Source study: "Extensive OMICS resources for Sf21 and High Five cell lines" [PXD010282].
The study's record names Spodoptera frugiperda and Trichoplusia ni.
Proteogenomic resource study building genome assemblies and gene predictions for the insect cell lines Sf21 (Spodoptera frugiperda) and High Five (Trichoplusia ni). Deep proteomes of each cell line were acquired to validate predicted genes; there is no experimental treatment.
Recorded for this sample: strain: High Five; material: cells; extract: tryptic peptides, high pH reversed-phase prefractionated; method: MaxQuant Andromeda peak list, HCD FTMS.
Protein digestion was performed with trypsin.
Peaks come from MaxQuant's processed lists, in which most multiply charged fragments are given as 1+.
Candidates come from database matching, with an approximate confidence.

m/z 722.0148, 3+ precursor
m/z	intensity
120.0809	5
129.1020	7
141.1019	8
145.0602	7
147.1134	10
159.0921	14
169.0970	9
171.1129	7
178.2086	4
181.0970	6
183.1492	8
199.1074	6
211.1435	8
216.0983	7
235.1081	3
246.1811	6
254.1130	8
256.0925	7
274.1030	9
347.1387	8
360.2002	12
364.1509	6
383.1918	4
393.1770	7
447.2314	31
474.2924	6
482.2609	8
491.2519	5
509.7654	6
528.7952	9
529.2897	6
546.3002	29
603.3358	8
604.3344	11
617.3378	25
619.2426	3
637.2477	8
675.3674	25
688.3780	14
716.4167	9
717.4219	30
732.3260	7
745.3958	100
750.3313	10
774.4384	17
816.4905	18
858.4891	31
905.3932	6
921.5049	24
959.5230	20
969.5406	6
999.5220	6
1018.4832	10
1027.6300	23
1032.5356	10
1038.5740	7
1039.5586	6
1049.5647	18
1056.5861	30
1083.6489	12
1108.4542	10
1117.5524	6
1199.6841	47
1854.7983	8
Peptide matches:
1. ASDFTDIGDWPTLGAAVSGGAR, probability 0.99
PTMs: none | Molecular formula: C94H142N26O33 | Theoretical neutral mass: 2163.0233 Da | Precursor error: -0.3 ppm | Backbone bonds with an ion: 12 of 21 | Precursor neutral mass: 2163.023 Da | Order taken from the database: A1-D3, F4-D6, G8-W10, G19-R22
Fragment ions:
120.0809	5	immonium F
129.1020	7	?
141.1019	8	?
145.0602	7	int(SG)
147.1134	10	?
159.0921	14	immonium W
169.0970	9	?
171.1129	7	int(IG)
178.2086	4	?
181.0970	6	int(PT-H2O)
183.1492	8	?
199.1074	6	int(PT)
211.1435	8	?
216.0983	7	?
235.1081	3	?
246.1811	6	?
254.1130	8	?
256.0925	7	b3-H2O
274.1030	9	b3
347.1387	8	?
360.2002	12	y4
364.1509	6	int(DFT)
383.1918	4	?
393.1770	7	?
447.2314	31	y5
474.2924	6	?
482.2609	8	?
491.2519	5	?
509.7654	6	?
528.7952	9	y12++
529.2897	6	?
546.3002	29	y6
603.3358	8	?
604.3344	11	?
617.3378	25	y7
619.2426	3	b6-H2O
637.2477	8	b6
675.3674	25	?
688.3780	14	y8
716.4167	9	?
717.4219	30	?
732.3260	7	b7-H2O
745.3958	100	y9
750.3313	10	b7
774.4384	17	?
816.4905	18	?
858.4891	31	y10
905.3932	6	?
921.5049	24	?
959.5230	20	y11
969.5406	6	?
999.5220	6	?
1018.4832	10	?
1027.6300	23	?
1032.5356	10	?
1038.5740	7	y12-H2O
1039.5586	6	y12-NH3
1049.5647	18	?
1056.5861	30	y12
1083.6489	12	?
1108.4542	10	b10
1117.5524	6	?
1199.6841	47	?
1854.7983	8	?